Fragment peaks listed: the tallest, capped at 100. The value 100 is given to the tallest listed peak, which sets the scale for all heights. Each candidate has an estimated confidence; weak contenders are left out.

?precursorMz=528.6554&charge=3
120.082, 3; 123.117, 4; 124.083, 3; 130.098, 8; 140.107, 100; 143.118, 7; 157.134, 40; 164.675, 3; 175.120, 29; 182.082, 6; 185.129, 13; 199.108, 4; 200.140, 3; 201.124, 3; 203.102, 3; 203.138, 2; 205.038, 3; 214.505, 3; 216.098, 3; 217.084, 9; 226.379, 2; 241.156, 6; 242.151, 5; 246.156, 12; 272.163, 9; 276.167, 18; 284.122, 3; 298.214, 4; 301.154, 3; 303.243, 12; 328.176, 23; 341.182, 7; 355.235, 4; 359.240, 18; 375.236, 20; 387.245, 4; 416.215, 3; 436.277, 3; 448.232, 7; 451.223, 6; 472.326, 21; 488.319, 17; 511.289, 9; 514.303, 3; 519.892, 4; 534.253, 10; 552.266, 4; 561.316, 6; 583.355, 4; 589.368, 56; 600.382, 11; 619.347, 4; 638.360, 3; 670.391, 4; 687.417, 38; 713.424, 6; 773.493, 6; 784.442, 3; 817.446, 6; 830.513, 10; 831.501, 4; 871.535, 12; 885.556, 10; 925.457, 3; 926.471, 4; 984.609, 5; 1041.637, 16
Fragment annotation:
a2: 157.134
y6: 687.417
y1: 175.120
y4: 472.326
y3: 359.240
y9: 1041.637
b2: 185.129
y2: 246.156
y7: 871.535
y5: 600.382
b3: 272.163
b4-H2O: 341.182
b7: 713.424
y8: 984.609
y5-NH3: 583.355
internal LIA: 298.214
y6-NH3: 670.391
internal K[Propionyl]GL: 355.235
y7++: 436.277
internal SSK[Propionyl]G: 416.215
Assignment: ALSSK[Propionyl]GLK[Propionyl]SQLIAR (90%)
Explained intensity: 37%; Organism: Homo sapiens; Neutral mass: 1582.944 Da

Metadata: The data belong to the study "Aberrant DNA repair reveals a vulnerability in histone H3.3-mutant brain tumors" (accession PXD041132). Taxonomy: Homo sapiens. The study asks how pediatric glioma histone H3.3 mutations (K27M, G34R, G34V) affect histone modifications alongside aberrant DNA repair. U2OS cells expressing SNAP-tagged wild-type or mutant H3.3 were extracted, and histone bands were profiled for post-translational modifications by label-free LC-MS/MS, with solvent blanks included. Experimental condition: strain: U2OS; material: cells (histone gel bands from total extract). The protease here was trypsin. Note that the data were acquired on Q Exactive HF with HCD fragmentation.